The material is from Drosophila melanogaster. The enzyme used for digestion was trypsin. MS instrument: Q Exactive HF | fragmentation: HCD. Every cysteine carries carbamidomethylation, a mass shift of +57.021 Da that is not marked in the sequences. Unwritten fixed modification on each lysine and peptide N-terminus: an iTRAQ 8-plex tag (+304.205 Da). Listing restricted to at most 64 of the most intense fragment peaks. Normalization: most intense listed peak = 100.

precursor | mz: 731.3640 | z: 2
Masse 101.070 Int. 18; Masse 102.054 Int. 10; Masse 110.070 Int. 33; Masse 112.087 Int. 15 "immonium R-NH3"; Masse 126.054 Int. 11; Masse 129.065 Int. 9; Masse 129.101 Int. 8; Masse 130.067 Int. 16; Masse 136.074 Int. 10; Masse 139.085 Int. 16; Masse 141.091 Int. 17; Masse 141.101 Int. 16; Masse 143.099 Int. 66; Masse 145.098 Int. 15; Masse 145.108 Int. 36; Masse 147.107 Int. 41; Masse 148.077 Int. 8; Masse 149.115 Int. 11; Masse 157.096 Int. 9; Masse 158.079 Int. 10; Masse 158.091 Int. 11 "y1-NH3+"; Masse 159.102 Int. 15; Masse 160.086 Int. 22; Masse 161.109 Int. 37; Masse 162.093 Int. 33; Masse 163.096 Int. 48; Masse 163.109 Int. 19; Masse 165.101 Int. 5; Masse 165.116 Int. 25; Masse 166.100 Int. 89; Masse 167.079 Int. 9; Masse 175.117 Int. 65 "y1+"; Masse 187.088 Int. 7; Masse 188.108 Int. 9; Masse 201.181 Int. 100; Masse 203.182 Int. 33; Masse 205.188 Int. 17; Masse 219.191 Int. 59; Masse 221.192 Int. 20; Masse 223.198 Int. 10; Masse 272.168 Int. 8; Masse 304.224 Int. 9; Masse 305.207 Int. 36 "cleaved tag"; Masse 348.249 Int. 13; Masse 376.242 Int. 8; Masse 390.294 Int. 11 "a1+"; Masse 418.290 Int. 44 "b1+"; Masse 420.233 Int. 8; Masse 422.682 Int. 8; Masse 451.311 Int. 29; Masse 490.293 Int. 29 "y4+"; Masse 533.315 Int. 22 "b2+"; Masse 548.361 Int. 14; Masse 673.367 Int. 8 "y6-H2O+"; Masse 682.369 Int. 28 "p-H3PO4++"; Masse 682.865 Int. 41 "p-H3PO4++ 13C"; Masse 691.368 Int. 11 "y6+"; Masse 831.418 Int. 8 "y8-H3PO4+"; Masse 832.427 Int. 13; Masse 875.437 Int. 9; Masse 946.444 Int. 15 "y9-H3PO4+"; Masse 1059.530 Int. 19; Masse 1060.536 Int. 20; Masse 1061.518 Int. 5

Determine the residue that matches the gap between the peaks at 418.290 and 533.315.
The two peaks differ by 115.025; this matches aspartate (D), residue mass 115.027.

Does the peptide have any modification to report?
Yes. Modification list: phosphorylation on S3.

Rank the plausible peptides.
LDS(ph)ASNTTLR 95%; LDSAS(ph)NTTLR 5%
The fragments leave the site open.

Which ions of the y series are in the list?
y1, y4 and y6.

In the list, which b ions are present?
b1 and b2.